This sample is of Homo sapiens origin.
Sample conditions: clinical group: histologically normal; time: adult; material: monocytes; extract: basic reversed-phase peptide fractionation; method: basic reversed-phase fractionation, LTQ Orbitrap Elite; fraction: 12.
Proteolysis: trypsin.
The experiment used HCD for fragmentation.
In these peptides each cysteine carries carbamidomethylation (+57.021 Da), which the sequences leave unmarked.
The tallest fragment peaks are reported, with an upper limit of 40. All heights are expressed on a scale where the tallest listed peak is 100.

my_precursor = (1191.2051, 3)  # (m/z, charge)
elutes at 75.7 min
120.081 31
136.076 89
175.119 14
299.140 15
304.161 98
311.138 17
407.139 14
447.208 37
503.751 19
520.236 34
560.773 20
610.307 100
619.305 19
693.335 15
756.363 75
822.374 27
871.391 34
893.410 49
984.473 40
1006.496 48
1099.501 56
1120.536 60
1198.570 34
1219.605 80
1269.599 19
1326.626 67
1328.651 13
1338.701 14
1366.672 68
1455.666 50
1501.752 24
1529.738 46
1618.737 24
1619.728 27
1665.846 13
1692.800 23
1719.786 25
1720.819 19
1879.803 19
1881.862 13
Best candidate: (pyro)-QRGPAAEEALNVFYYCTYEGAVDLDHVTDER, 0.99
Mods: cyclisation to pyroglutamate on the N-terminus | Elemental formula: C156H227N41O54S | Monoisotopic mass: 3570.5998 Da | Mass error: -1.8 ppm
Peak labels: Imm-F = 120.08 | Imm-Y = 136.08 | y1 = 175.12 | y2 = 304.16 | internal FY = 311.14 | b9^2 = 447.21 | b10^2 = 503.75 | y4 = 520.24 | b11^2 = 560.77 | b12^2 = 610.31 | y5 = 619.31 | b7 = 693.34 | y6 = 756.36 | b8 = 822.37 | y7 = 871.39 | b9 = 893.41 | y8 = 984.47 | b10 = 1006.50 | y9 = 1099.50 | b11 = 1120.54 | y10 = 1198.57 | b12 = 1219.61 | y11 = 1269.60 | y12 = 1326.63 | b13 = 1366.67 | y13 = 1455.67 | a14 = 1501.75 | b14 = 1529.74 | y14 = 1618.74 | y14 M+1 = 1619.73 | b15 = 1692.80 | y15 = 1719.79 | y16 = 1879.80